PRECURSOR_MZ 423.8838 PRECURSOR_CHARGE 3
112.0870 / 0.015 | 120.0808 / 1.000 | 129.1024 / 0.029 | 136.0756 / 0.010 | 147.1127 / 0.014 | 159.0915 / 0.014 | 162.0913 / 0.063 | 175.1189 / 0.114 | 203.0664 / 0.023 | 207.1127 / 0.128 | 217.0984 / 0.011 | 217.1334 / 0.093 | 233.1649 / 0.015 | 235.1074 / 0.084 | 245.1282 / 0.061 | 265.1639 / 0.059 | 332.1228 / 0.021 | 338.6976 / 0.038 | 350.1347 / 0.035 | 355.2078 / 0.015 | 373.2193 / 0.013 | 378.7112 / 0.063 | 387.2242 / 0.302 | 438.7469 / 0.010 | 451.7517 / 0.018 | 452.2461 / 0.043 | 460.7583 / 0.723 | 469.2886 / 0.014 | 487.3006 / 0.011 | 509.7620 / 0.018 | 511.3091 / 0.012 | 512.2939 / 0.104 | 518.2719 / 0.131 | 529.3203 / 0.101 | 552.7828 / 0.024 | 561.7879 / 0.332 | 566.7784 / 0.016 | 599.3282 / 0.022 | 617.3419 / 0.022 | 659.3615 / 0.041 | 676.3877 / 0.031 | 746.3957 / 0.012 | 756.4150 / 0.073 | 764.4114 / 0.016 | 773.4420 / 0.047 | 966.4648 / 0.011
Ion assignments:
175.12: y1
529.32: y4
265.16: y4^2
676.39: y5
338.70: y5^2
773.44: y6
387.22: y6^2
460.76: y7^2
518.27: y8^2
561.79: y9^2
235.11: b2
350.13: b3
511.31: y4-H2O
512.29: y4-NH3
659.36: y5-NH3
756.42: y6-NH3
378.71: y6-NH3^2
451.75: y7-H2O^2
452.25: y7-NH3^2
509.76: y8-NH3^2
552.78: y9-H2O^2
217.10: b2-H2O
332.12: b3-H2O
207.11: a2
203.07: int(SD)
217.13: int(FP-CO)
245.13: int(FP)
355.21: int(PTR)
599.33: int(PFPTR)
112.09: imm(R-NH3)
120.08: imm(F)
Assignment: FSDFPFPTRR
ID confidence: 99%
Elemental formula: C60H84N16O15
Calculated mass: 1268.6302 Da
Precursor mass error: -0.5 ppm
Backbone bonds with an ion: 7 of 9
Neutral mass: 1268.630 Da
Residues the ladder does not order: P7-R9

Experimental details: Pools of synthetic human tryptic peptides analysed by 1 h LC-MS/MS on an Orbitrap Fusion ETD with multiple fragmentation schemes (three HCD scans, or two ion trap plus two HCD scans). Experimental condition: run type: standard. The experiment used HCD for fragmentation. No biological sample was used; the peptides were synthesised.